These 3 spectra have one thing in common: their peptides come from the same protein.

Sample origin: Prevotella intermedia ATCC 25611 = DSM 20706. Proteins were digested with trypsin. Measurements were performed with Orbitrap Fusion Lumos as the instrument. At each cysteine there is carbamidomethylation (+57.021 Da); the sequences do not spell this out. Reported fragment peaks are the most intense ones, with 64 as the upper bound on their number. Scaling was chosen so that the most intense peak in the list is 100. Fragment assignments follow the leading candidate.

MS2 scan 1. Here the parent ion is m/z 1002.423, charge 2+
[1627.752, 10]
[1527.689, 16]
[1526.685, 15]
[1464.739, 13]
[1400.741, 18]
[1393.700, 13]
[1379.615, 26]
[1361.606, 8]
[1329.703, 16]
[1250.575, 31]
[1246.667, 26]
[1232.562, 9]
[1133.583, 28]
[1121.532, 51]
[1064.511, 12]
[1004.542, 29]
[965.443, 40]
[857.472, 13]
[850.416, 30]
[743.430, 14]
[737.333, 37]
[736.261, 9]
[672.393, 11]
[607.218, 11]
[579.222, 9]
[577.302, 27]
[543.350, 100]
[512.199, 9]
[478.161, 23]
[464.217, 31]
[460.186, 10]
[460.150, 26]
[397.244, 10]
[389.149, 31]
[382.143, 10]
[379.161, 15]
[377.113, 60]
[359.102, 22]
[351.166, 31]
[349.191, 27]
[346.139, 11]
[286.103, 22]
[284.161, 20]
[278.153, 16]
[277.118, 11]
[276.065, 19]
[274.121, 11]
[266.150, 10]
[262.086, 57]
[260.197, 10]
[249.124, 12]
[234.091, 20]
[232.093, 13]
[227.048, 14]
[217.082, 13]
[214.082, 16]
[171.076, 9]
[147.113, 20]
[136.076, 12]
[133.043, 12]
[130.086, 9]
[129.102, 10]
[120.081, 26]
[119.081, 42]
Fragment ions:
mz,ion
147.113,y(1)
278.153,y(2)
349.191,y(3)
464.217,y(4)
577.302,y(5)
737.333,y(6)
850.416,y(7)
965.443,y(8)
1064.511,y(9)
1121.532,y(10)
1250.575,y(11)
1379.615,y(12)
1526.685,y(13)
262.086,b(2)
377.113,b(3)
478.161,b(4)
129.102,y(1)-H2O
130.086,y(1)-NH3
1232.562,y(11)-H2O
1361.606,y(12)-H2O
359.102,b(3)-H2O
460.150,b(4)-H2O
607.218,b(5)-H2O
736.261,b(6)-H2O
234.091,a(2)
217.082,internal DT
249.124,internal TF
274.121,internal LC
276.065,internal CD
277.118,internal FE
389.149,internal DLC
460.186,internal CLDA
120.081,immonium F
133.043,immonium C(cam)
1527.689,y(13) M+1
Peptide: TCDTFEEGVDLCLDAMK (99%)

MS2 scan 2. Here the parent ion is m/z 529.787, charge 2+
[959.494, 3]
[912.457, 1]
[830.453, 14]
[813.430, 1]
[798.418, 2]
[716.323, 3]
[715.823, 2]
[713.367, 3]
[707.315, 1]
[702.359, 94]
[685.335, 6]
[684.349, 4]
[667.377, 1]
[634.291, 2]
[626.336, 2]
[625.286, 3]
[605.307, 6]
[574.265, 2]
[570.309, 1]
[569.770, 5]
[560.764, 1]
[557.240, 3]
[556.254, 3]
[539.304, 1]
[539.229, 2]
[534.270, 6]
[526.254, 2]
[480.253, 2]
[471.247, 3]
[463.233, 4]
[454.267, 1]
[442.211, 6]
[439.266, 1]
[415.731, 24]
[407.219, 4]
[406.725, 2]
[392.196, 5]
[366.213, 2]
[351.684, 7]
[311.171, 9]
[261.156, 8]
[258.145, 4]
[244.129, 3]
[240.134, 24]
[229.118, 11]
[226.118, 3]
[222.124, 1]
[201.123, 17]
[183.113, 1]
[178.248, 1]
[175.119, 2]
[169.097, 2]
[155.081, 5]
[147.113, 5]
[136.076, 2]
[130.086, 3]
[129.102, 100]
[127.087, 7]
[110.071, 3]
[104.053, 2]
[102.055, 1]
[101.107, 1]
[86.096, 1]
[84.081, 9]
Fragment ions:
mz,ion
147.113,y(1)
261.156,y(2)
392.196,y(3)
463.233,y(4)
534.270,y(5)
605.307,y(6)
702.359,y(7)
351.684,y(7)(2+)
830.453,y(8)
415.731,y(8)(2+)
959.494,y(9)
480.253,y(9)(2+)
229.118,b(2)
454.267,b(4)
667.377,b(7)
798.418,b(8)
912.457,b(9)
129.102,y(1)-H2O
130.086,y(1)-NH3
244.129,y(2)-NH3
685.335,y(7)-NH3
813.430,y(8)-NH3
407.219,y(8)-NH3(2+)
471.247,y(9)-H2O(2+)
201.123,a(2)
169.097,internal PA
240.134,internal PAA
258.145,internal EK
311.171,internal PAAA
442.211,internal PAAAM
556.254,internal PAAAMN
84.081,immonium K-NH3
101.107,immonium K
102.055,immonium E
104.053,immonium M
Peptide: VEKPAAAMNK (99%)

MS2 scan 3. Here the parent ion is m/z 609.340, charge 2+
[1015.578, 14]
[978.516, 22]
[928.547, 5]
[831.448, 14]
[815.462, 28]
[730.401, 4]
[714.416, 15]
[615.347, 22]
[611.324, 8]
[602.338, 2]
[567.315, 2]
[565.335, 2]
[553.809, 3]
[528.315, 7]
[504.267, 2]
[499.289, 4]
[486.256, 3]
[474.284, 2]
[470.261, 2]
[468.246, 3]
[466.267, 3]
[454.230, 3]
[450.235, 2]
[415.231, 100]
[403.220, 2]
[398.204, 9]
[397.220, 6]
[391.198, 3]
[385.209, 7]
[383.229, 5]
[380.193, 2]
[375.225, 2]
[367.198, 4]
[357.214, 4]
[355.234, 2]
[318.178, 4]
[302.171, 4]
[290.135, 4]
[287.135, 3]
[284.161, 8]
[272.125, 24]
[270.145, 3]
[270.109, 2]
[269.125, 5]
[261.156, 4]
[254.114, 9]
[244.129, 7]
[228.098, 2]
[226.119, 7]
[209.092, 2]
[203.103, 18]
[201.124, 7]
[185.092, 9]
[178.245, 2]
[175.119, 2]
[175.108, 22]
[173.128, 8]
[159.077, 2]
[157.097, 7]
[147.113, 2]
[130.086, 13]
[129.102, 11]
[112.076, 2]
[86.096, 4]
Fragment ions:
mz,ion
147.113,y(1)
261.156,y(2)
318.178,y(3)
415.231,y(4)
528.315,y(5)
615.347,y(6)
714.416,y(7)
815.462,y(8)
928.547,y(9)
1015.578,y(10)
203.103,b(2)
290.135,b(3)
403.220,b(4)
504.267,b(5)
129.102,y(1)-H2O
130.086,y(1)-NH3
244.129,y(2)-NH3
397.220,y(4)-H2O
398.204,y(4)-NH3
499.289,y(10)-H2O(2+)
185.092,b(2)-H2O
272.125,b(3)-H2O
385.209,b(4)-H2O
486.256,b(5)-H2O
175.108,a(2)
375.225,a(4)
173.128,internal SL-CO
201.124,internal SL
269.125,internal PGN
284.161,internal TSL-H2O
302.171,internal TSL
86.096,immonium L/I
Peptide: TTSLTVSIPGNK (99%)

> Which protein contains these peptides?
Probable sigma-54 modulation protein (raiA, A0A0H5B653).

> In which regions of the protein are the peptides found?
VEKPAAAMNK (43-52), TTSLTVSIPGNK (53-64), TCDTFEEGVDLCLDAMK (70-86).

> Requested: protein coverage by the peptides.
39 of 98 residues (40%).